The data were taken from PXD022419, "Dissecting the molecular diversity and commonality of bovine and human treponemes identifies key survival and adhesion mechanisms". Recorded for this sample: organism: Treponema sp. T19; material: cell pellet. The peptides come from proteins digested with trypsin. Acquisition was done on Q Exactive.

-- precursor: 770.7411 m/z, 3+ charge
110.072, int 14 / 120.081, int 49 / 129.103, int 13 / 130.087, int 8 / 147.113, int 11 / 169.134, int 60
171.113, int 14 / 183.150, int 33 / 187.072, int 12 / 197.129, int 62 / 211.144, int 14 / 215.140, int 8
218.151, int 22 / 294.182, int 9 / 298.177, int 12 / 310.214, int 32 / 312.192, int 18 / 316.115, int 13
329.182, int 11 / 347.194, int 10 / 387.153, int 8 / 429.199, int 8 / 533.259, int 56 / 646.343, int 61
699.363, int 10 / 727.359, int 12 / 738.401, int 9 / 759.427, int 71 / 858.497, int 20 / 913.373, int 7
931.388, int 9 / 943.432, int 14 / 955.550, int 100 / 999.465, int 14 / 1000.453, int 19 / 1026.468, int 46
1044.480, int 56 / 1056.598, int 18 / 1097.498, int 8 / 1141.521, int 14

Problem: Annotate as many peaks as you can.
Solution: 147.113 y1+ +K, 218.151 y2+ +A, 347.194 y3+ +E, 533.259 y5+ +GE, 646.343 y6+ +I, 759.427 y7+ +I, 858.497 y8+ +V, 955.550 y9+ +P, 1056.598 y10+ +T, 171.113 b2+ +LG, 727.359 b7+, 943.432 b9+ +SE, 1044.480 b10+ +T, 129.103 y1-H2O+, 130.087 y1-NH3+, 329.182 y3-H2O+, 1026.468 b10-H2O+, 699.363 a7+, 169.134 int. PV-CO, 183.150 int. PI-CO, 187.072 int. GE, 197.129 int. PV, 211.144 int. PI, 215.140 int. IT, 294.182 int. TPI-H2O, 298.177 int. TPV, 310.214 int. PVI, 312.192 int. TPI, 316.115 int. GEE, 387.153 int. GEEA, 429.199 int. IGEE, 110.072 imm. H, 120.081 imm. F

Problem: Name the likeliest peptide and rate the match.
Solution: LGFNTGHSETPITPVIIGEEAK (prob. 99%)

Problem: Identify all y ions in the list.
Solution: y1, y2, y3, y5, y6, y7, y8, y9 and y10.